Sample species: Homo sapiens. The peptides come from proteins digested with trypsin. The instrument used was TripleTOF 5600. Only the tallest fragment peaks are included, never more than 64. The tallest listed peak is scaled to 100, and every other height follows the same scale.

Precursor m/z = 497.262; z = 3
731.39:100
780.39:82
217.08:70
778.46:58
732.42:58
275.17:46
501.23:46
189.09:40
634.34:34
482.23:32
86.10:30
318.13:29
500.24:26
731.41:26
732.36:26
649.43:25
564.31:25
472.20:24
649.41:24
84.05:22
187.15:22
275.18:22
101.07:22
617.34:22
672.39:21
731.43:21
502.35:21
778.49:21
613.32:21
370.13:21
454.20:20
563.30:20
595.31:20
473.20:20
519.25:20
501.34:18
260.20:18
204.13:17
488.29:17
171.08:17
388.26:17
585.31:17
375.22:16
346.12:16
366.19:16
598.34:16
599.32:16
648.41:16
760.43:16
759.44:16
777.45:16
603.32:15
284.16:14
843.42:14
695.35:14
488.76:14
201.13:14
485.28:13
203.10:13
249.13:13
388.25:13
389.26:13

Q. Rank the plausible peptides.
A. TTDLSIQPASTDLK
Confidence in the match: confident, 99%
Competing matches: none

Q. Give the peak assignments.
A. {"86.10": "Imm-L/I", "203.10": "b2", "260.20": "y2", "318.13": "b3", "366.19": "y7^2", "375.22": "y3", "472.20": "int(PASTD)", "500.24": "b5-H2O", "563.30": "y5", "613.32": "b6-H2O", "634.34": "y6", "731.39": "y7"}

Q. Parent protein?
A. Protein AHNAK2 (AHNAK2, Q8IVF2), residues 1043 to 1056.

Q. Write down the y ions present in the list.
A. y2, y3, y5, y6 and y7.